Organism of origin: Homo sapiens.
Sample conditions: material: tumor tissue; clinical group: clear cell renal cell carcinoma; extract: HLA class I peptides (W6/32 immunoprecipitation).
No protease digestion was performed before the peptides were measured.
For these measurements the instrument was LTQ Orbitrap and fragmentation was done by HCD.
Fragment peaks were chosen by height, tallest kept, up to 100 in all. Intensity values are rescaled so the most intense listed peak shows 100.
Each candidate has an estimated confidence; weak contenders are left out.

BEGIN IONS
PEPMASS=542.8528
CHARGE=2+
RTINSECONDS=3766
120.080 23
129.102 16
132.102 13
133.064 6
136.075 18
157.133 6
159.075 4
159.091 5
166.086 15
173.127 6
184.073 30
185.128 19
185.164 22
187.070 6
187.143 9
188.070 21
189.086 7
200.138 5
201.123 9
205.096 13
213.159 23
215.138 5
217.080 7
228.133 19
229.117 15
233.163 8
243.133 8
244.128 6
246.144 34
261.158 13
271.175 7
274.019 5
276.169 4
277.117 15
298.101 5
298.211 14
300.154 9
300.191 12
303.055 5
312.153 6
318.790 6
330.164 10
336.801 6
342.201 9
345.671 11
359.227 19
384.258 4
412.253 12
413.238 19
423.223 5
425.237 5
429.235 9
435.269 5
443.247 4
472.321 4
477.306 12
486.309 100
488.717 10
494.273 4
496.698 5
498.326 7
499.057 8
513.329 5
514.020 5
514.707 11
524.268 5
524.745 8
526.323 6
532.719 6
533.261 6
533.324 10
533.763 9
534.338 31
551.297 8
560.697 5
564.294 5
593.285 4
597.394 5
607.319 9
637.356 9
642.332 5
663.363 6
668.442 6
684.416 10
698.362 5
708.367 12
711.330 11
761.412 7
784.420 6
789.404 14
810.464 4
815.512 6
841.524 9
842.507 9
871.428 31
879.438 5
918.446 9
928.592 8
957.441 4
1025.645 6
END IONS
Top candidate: no confident match